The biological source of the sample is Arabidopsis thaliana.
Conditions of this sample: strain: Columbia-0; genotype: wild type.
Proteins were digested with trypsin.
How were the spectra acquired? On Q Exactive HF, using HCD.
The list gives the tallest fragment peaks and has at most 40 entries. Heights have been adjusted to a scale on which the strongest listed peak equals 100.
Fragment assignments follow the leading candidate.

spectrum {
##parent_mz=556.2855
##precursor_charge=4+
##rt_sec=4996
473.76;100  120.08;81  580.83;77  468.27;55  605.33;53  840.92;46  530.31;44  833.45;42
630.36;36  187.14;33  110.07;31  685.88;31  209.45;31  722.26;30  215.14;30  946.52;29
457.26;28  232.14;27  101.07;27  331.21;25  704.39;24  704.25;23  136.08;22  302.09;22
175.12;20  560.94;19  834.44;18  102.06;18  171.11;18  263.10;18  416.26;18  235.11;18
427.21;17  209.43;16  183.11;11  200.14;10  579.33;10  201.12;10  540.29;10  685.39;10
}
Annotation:
y1 +R 175.12
y2 +G 232.14
y3 +V 331.21
y4 +H 468.27
y5 +H 605.33
y6 +V 704.39
y7 +E 833.45
y8 +L 946.52
y8^2 473.76
y9^2 +L 530.31
y10^2 +T 580.83
y11^2 +V 630.36
b2 +FD 263.10
b7 722.26
y12-H2O^2 685.39
y12-NH3^2 685.88
b7-H2O 704.25
a2 235.11
GL internal 171.11
VT-H2O internal 183.11
TL-CO internal 187.14
VT internal 201.12
TL internal 215.14
TLLE internal 457.26
imm Q 101.07
imm E 102.06
imm H 110.07
imm F 120.08
Top hit: FDGTEDGLQVTLLEVHHVGR - confident
Modified residues: none; Elemental formula: C97H152N28O32; Precursor error: +0.1 ppm; Share of listed intensity explained: 80%; Measured neutral mass: 2221.113 Da; Stretches of unproven order: F1-D2, G3-G7, L8-Q9